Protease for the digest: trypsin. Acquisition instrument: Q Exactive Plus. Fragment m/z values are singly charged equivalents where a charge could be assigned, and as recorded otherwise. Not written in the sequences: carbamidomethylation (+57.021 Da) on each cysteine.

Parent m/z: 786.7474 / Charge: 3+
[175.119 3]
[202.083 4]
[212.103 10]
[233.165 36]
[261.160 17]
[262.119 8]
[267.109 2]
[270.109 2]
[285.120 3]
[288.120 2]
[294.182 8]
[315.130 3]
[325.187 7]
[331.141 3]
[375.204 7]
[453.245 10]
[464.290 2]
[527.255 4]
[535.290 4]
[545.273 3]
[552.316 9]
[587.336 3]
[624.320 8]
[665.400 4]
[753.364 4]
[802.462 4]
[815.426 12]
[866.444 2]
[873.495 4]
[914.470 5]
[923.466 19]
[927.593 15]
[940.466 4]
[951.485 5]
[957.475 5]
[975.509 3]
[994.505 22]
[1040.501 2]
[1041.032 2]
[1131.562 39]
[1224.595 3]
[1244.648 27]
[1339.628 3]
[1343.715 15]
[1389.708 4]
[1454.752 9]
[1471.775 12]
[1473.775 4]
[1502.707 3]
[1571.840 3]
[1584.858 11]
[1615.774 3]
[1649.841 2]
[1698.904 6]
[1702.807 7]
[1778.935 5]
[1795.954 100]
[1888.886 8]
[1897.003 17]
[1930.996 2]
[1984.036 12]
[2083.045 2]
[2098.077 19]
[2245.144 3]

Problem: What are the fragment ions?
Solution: 294.182 y2, 464.290 y4, 624.320 y5, 753.364 y6, 866.444 y7, 923.466 y8, 994.505 y9, 1131.562 y10, 1244.648 y11, 1343.715 y12, 1471.775 y13, 1584.858 y14, 1698.904 y15, 1795.954 y16, 1897.003 y17, 1984.036 y18, 2098.077 y19, 2245.144 y20, 261.160 b2, 375.204 b3, 1454.752 y13-NH3, 1778.935 y16-NH3, 1041.032 y19-NH3++, 545.273 b5-H2O, 233.165 a2, 202.083 int. NS, 212.103 int. PN, 262.119 int. FN, 325.187 int. PNI, 331.141 int. CGL, 453.245 int. PNIQ, 552.316 int. PNIQV, 665.400 int. PNIQVI

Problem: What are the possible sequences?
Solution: LFNSTPNIQVIHAGLECGLFK [high, 99%]

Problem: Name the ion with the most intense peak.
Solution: m/z 1795.954 is assigned as y16, that is, the last 16 residues (PNIQVIHAGLECGLFK), charge 1+.

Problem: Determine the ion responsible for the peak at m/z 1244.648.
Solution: At m/z 1244.648: y11, corresponding to the last 11 residues (IHAGLECGLFK), charge 1+.